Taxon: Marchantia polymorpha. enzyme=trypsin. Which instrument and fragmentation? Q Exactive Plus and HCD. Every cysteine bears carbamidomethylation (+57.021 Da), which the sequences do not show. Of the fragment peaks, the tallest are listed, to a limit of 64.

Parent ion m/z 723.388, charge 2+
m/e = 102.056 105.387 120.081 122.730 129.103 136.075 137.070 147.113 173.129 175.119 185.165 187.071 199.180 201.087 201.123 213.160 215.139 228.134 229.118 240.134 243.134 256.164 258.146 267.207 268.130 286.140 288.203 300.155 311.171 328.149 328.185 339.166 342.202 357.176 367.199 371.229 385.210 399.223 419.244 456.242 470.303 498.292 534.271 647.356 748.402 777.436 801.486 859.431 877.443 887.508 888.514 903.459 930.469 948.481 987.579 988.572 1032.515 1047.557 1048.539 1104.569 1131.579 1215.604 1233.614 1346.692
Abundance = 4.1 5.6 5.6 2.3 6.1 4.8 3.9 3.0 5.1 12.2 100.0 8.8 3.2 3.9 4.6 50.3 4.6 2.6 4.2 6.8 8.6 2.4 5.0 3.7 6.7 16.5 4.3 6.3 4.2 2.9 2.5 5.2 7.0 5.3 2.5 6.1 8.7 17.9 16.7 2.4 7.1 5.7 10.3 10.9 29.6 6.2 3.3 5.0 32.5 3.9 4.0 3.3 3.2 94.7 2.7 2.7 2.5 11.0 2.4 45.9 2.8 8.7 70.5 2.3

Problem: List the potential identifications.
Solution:
* VIEGVAETLDMLR	99%

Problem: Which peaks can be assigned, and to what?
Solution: 102.056: imm(E), 175.119: y1, 185.165: a2, 187.071: internal-EG, 201.087: internal-AE, 201.123: internal-LD-28, 213.160: b2, 215.139: internal-TL, 228.134: internal-GVA, 229.118: internal-LD, 243.134: internal-IE, 268.130: internal-EGV-18, 286.140: internal-EGV, 288.203: y2, 300.155: internal-IEG, 342.202: b3, 357.176: internal-EGVA, 371.229: a4, 399.223: b4, 419.244: y3, 498.292: b5, 534.271: y4, 647.356: y5, 748.402: y6, 859.431: y7-18, 877.443: y7, 930.469: y8-18, 948.481: y8, 1047.557: y9, 1104.569: y10, 1215.604: y11-18, 1233.614: y11, 1346.692: y12

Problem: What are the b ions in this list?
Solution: b2, b3, b4 and b5.

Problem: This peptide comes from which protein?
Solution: Phosphoglycolate phosphatase (AXG93_2899s1180, A0A176VB22), residues 38 to 50.